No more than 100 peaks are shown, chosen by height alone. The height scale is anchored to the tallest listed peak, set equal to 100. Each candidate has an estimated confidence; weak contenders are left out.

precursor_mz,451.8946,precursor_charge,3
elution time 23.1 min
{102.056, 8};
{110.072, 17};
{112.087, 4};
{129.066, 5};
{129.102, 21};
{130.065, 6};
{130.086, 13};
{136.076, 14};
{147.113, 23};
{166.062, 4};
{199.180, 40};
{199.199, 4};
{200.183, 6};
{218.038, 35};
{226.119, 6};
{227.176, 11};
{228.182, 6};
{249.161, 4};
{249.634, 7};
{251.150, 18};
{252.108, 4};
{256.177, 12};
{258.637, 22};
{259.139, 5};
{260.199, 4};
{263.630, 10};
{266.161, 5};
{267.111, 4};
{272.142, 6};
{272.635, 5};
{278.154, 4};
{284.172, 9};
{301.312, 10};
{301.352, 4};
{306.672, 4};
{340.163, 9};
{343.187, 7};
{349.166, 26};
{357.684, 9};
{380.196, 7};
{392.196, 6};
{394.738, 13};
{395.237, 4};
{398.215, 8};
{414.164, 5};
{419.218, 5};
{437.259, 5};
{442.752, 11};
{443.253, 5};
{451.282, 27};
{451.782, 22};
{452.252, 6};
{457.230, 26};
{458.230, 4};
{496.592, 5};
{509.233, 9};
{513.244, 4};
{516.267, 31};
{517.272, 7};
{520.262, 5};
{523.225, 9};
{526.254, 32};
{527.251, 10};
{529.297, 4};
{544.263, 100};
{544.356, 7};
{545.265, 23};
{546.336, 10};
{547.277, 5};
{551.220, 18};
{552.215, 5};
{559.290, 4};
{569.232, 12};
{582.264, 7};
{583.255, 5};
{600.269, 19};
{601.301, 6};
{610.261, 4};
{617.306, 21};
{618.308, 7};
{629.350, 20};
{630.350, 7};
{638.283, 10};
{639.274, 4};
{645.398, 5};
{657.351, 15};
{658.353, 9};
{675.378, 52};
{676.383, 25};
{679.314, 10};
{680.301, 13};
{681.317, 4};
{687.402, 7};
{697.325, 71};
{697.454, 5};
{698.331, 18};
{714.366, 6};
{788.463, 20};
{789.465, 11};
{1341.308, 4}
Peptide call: RWNSLPSDNHK
Estimated probability: 0.99
Modifications: none; Matched intensity: 48%; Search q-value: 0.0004; From protein: Mitochondrial import receptor subunit TOM34 (Tomm34, Q9CYG7); Residues: 157-167; Protein's organism: Mus musculus; Precursor neutral mass: 1352.662 Da; Residues whose order the peaks leave open: R1-W2
Ions assigned: 110.07 = H immonium; 112.09 = R-17 immonium; 129.10 = y1-18; 130.09 = y1-17; 147.11 = y1; 263.63 = b4-18^2; 266.16 = y2-18; 272.64 = b4^2; 284.17 = y2; 340.16 = y6-18^2; 343.19 = b2; 349.17 = y6^2; 398.22 = y3; 414.16 = internal PSDN; 457.23 = b3; 458.23 = b3+i; 513.24 = y4; 516.27 = a4; 517.27 = a4+i; 526.25 = b4-18; 544.26 = b4; 545.27 = b4+i; 551.22 = internal PSDNH; 582.26 = y5-18; 600.27 = y5; 629.35 = a5; 630.35 = a5+i; 657.35 = b5; 658.35 = b5+i; 679.31 = y6-18; 680.30 = y6-17; 697.33 = y6; 698.33 = y6+i

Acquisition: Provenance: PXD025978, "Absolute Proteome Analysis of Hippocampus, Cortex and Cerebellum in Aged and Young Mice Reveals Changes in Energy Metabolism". Source species: Mus musculus. Sample details: strain: C57BL/10J; extract: SDS lysate, MED FASP LysC and trypsin digest. Enzyme used for proteolysis: trypsin. Fragmentation by HCD; spectra measured on Q Exactive HF.